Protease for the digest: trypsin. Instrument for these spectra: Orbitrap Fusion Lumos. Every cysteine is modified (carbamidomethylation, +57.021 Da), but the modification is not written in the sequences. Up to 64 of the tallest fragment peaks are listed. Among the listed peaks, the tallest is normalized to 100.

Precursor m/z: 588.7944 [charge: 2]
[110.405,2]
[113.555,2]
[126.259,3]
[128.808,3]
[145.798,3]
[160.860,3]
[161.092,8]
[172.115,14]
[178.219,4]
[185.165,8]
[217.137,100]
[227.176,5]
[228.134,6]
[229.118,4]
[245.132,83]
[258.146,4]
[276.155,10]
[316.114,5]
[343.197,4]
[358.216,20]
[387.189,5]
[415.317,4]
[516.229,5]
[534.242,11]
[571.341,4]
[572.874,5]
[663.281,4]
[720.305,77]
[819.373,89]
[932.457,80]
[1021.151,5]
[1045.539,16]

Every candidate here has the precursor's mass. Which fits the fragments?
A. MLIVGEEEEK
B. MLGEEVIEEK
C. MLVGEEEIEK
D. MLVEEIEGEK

Select A (MLIVGEEEEK).

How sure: 0.99
Matched peaks: a2 (217.137) | y7 (819.373) | b2 (245.132) | y8 (932.457) | y6 (720.305) | b3 (358.216) | y9 (1045.539) | y4 (534.242) | y2 (276.155) | y4-18 (516.229) | int. LI (227.176) | int. GEE (316.114) | y3-18 (387.189) | y2-18 (258.146) | y5 (663.281)